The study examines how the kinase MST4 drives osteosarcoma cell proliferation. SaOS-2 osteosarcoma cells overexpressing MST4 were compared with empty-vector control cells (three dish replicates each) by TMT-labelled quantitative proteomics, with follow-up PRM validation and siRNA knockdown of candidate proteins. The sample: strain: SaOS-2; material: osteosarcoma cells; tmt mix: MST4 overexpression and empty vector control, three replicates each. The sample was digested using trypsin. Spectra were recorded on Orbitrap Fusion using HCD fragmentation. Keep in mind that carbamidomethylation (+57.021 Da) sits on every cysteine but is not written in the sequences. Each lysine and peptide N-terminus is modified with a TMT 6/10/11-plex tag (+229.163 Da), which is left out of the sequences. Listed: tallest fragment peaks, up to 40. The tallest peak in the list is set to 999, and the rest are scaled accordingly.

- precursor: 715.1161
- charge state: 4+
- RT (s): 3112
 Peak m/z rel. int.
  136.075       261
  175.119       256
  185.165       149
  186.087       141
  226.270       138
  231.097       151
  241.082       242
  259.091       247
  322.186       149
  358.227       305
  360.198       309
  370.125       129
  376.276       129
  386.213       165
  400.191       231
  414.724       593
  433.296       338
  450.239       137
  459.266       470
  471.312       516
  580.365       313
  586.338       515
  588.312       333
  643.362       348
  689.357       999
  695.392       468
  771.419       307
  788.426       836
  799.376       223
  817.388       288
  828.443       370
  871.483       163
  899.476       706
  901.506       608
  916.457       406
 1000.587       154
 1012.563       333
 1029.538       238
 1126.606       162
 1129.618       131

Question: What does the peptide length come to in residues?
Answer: Its length is 25 residues.

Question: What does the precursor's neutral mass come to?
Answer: Computed: 2856.435 Da. Method: (m/z − 1.00728) × 4.

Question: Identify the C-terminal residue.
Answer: Arginine, R.

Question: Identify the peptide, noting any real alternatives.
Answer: GALN(+0.98)GQGALNSQEEEEVIVTEVGQR
How sure: 0.99

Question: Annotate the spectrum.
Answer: {"175.119": "y1", "360.198": "y3", "459.266": "y4", "588.312": "y5", "689.357": "y6", "788.426": "y7", "901.506": "y8", "1000.587": "y9", "1129.618": "y10", "358.227": "b2", "471.312": "b3", "586.338": "b4", "643.362": "b5", "771.419": "b6", "828.443": "b7", "899.476": "b8", "1012.563": "b9", "1126.606": "b10", "871.483": "a8", "186.087": "int(GQ)", "231.097": "int(TE)", "241.082": "int(EE-H2O)", "259.091": "int(EE)"}